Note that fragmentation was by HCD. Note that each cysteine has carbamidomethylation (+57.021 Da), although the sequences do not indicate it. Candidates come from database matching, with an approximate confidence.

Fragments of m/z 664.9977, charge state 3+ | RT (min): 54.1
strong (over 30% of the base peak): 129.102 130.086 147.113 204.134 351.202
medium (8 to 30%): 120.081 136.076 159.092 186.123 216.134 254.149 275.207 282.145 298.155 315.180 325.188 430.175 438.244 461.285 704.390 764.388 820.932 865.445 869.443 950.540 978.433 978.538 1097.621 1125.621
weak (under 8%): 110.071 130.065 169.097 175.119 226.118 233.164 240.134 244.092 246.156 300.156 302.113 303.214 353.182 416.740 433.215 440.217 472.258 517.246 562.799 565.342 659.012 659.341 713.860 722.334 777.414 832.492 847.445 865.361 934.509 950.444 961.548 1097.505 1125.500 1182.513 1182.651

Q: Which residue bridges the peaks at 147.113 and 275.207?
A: Measured gap 128.094 versus residue mass 128.095: a match to lysine (K).

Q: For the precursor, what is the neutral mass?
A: The calculation (m/z − 1.00728) × 3 returns 1991.971 Da.

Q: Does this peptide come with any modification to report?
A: Yes. The peptide carries the following: cyclisation to pyroglutamate on the N-terminus.

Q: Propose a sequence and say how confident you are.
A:
#1 [Gln->pyro-Glu]-QGLASKWDYEKNEWKK, probability 99%

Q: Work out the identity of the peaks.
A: 129.102 [y1-H2O], 130.086 [y1-NH3], 136.076 [Imm-Y], 147.113 [y1], 159.092 [Imm-W], 254.149 [a3], 275.207 [y2], 282.145 [b3], 325.188 [a4], 353.182 [b4], 416.740 [y6²⁺], 430.175 [internal NEW], 440.217 [b5], 461.285 [y3], 472.258 [y7-H2O²⁺], 562.799 [y8²⁺]